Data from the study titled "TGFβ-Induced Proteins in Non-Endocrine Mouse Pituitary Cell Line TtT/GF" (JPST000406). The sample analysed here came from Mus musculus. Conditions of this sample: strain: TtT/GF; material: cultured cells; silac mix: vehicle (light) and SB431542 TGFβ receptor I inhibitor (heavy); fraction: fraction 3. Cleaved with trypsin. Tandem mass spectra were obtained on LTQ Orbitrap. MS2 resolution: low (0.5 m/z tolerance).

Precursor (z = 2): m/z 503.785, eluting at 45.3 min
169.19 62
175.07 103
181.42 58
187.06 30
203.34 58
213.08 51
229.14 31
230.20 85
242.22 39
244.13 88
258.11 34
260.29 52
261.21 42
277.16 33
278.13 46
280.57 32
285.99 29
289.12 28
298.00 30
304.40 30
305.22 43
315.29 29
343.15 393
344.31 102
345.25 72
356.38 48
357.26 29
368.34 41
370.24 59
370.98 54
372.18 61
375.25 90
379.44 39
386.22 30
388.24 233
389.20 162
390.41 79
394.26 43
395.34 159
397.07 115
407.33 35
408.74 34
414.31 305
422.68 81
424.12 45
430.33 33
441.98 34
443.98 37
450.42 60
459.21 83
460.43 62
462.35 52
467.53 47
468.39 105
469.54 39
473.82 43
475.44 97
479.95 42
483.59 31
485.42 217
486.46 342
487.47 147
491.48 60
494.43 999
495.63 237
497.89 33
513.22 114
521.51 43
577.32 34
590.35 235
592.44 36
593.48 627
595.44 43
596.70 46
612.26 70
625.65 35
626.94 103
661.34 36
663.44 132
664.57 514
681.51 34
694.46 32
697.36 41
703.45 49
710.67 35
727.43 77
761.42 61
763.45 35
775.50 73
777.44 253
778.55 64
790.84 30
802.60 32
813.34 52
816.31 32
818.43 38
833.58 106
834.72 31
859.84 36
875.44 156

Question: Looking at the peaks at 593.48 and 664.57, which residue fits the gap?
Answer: Spacing 71.09 -> alanine (A), residue mass 71.04.

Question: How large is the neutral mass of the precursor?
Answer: First m/z − 1.00728, then × 2: 1005.555 Da.

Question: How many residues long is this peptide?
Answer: Number of residues: 9.

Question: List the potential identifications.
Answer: NDLAVVDVR(+6) (prob. 99%)

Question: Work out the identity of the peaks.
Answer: 213.08 [b2-NH3] | 230.20 [b2] | 315.29 [a3] | 343.15 [b3] | 395.34 [y3] | 414.31 [b4] | 494.43 [y4] | 495.63 [y4 isotope] | 513.22 [b5] | 593.48 [y5] | 595.44 [b6-NH3] | 664.57 [y6] | 727.43 [b7] | 777.44 [y7] | 778.55 [y7 isotope]

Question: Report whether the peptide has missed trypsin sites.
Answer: There are none.

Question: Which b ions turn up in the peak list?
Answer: b2, b3, b4, b5 and b7.